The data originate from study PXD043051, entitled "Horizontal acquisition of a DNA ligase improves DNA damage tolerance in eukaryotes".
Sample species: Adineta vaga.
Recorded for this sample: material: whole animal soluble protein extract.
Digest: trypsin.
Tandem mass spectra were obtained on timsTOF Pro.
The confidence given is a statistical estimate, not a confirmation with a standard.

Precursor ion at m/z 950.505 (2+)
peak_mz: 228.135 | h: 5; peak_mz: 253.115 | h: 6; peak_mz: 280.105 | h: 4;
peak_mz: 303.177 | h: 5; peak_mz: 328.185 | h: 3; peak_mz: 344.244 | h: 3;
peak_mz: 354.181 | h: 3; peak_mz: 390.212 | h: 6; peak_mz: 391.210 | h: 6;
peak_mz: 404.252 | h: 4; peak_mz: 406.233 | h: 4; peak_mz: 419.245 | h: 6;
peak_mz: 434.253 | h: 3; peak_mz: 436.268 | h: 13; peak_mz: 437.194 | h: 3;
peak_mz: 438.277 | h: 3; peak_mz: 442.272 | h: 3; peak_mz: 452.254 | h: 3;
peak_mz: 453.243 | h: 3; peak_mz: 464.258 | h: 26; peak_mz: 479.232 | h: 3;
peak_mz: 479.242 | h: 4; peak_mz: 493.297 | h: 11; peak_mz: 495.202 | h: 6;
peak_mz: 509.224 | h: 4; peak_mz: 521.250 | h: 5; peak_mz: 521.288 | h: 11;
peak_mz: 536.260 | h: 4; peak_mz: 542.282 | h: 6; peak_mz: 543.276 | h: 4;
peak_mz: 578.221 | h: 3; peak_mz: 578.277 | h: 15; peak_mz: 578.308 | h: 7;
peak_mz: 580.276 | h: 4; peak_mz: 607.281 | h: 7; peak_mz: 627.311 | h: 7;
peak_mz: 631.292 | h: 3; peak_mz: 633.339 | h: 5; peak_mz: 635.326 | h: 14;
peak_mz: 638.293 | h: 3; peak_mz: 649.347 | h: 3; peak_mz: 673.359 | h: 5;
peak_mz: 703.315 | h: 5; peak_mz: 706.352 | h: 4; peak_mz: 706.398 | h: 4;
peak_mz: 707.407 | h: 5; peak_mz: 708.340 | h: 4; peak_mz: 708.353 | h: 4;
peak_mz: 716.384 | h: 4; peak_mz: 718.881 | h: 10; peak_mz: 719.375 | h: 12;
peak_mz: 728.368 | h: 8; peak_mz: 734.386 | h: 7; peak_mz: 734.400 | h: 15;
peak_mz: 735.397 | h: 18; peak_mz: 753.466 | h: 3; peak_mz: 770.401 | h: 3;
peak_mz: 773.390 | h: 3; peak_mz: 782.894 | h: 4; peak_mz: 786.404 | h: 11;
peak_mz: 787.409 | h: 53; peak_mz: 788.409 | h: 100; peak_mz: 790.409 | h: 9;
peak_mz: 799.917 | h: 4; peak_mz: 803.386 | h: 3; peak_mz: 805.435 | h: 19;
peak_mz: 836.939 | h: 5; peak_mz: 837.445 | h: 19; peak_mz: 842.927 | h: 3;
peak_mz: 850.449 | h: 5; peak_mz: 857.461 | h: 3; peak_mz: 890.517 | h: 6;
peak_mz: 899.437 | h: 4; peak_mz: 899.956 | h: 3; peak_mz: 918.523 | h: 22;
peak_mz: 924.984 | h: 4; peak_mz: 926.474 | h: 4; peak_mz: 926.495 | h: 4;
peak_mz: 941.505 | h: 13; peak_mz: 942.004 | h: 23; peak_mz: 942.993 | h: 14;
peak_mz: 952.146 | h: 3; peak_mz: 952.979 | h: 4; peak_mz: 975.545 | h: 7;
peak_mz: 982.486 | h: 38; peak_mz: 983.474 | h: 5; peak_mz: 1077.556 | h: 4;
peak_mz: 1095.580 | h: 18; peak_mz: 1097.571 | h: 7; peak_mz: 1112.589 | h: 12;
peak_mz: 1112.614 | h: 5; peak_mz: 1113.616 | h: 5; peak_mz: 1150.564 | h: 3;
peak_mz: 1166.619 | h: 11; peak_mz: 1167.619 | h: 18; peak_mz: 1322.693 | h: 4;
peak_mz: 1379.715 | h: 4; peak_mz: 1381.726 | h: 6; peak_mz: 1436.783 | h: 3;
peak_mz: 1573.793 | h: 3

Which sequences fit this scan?
LNVHGGGVALGHPIGMSGAR (confident, 99%)

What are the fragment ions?
788.409 y8, 787.409 y17^2, 982.486 y10, 464.258 b4, 942.004 precursor-17^2, 918.523 b10, 805.435 b9, 1095.580 y11, 578.277 y6, 734.400 b8, 635.326 b7, 941.505 precursor-18^2, 436.268 a4, 1112.589 b12, 521.288 b5, 1166.619 y12, 718.881 y16^2, 790.409 b17-18^2, 578.308 b6, 975.545 b11, 390.212 y4, 890.517 a10, 521.250 y5, 836.939 y18^2, 303.177 y3, 228.135 b2, 633.339 y13^2, 716.384 b8-18, 1322.693 y14, 706.398 a8, 1379.715 y15, 1077.556 y11-18, 1573.793 y17, 770.401 y8-18

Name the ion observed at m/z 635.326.
Ion: b7. m/z: 635.326. Corresponds to the first 7 residues (LNVHGGG), charge 1+.

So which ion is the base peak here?
m/z 788.409 represents y8, namely the last 8 residues (PIGMSGAR), charge 1+.